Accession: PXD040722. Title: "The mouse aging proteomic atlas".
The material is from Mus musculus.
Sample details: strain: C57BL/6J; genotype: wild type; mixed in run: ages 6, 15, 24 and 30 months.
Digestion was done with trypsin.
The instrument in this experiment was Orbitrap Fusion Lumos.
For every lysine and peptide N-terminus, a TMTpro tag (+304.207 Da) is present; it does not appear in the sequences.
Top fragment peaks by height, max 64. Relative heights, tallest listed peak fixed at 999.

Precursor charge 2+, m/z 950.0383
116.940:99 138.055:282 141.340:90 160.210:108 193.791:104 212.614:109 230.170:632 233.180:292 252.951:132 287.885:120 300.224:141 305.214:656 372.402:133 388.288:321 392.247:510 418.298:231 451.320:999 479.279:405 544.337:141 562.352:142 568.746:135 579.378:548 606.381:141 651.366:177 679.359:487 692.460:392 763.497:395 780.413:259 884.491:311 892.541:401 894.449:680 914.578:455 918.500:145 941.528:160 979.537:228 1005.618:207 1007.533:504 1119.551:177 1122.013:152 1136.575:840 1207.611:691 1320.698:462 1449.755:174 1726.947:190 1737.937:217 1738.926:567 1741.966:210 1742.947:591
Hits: {"SSAETNLEALQK": "near certain"}
Modifications: only the fixed ones | Error: +0.8 ppm | Matched intensity: 60% | Bond coverage: 10 of 11 | Observed mass: 1898.062 Da | Specificity: one end was not made by the enzyme | Order not fixed by the main ion series: A3-E4
Annotated peaks:
451.32: y1
579.38: y2
692.46: y3
763.50: y4
892.54: y5
1005.62: y6
392.25: b1
479.28: b2
679.36: b4
780.41: b5
894.45: b6
1007.53: b7
1136.58: b8
1207.61: b9
1320.70: b10
562.35: y2-17
1119.55: b8-17
651.37: a4
979.54: a7
941.53: parent-17^2+
305.21: whole tag